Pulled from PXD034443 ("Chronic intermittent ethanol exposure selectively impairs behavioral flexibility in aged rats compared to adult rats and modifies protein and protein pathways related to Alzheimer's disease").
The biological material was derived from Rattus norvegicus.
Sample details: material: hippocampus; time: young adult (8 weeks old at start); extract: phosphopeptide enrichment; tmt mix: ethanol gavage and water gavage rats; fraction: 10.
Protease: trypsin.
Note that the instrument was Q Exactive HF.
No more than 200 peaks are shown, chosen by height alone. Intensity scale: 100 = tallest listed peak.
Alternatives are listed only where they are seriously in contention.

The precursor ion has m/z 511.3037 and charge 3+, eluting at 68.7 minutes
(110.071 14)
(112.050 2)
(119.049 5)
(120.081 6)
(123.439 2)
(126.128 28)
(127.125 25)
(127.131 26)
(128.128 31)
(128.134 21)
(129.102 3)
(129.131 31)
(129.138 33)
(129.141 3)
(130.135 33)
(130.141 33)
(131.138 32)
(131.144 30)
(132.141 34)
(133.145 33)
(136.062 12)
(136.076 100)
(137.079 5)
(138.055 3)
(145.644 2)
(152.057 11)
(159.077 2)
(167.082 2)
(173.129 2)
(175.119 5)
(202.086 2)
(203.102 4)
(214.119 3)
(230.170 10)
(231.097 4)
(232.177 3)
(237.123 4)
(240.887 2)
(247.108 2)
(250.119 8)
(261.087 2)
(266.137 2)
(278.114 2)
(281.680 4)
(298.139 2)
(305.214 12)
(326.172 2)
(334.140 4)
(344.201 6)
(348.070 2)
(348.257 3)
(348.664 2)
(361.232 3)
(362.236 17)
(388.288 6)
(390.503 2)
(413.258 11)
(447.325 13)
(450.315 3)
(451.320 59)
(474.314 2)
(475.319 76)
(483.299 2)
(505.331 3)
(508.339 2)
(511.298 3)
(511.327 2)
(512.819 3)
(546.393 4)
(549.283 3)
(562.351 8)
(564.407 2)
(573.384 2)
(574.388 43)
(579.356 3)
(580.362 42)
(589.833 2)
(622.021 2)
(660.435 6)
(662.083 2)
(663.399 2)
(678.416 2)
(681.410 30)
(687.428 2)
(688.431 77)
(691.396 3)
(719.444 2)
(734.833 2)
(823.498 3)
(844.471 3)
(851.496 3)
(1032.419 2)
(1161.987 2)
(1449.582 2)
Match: (tmtpro)-GIVNYTEK(tmtpro) (confidence 99%)
Mods: a TMTpro tag on the N-terminus and a TMTpro tag on K8
Chemical formula: C57[13C]14H116N12[15N]4O20
Theoretical neutral mass: 1530.8903 Da
Mass error: -0.7 ppm
Explained intensity: 83%
Backbone bonds with an ion: 7 of 7
Source protein: Prolyl endopeptidase-like (Prepl, Q5HZA6)
Neutral mass: 1530.889 Da
What each peak is: 451.320 (y1) | 580.362 (y2) | 681.410 (y3) | 844.471 (y4) | 362.236 (b1) | 475.319 (b2) | 574.388 (b3) | 688.431 (b4) | 851.496 (b5) | 562.351 (y2-18) | 281.680 (y2-18^2+) | 663.399 (y3-18) | 447.325 (a2) | 546.393 (a3) | 660.435 (a4) | 823.498 (a5) | 203.102 (internal TE-28) | 214.119 (internal VN) | 231.097 (internal TE) | 250.119 (internal NY-28) | 278.114 (internal NY) | 136.076 (imm. Y) | 305.214 (intact tag) | 126.128 (reporter) | 127.125 (reporter) | 127.131 (reporter) | 128.128 (reporter) | 128.134 (reporter) | 129.131 (reporter) | 129.138 (reporter) | 129.141 (reporter) | 130.135 (reporter) | 130.141 (reporter) | 131.138 (reporter) | 131.144 (reporter) | 132.141 (reporter) | 133.145 (reporter) | 137.079 (imm. Y 13C)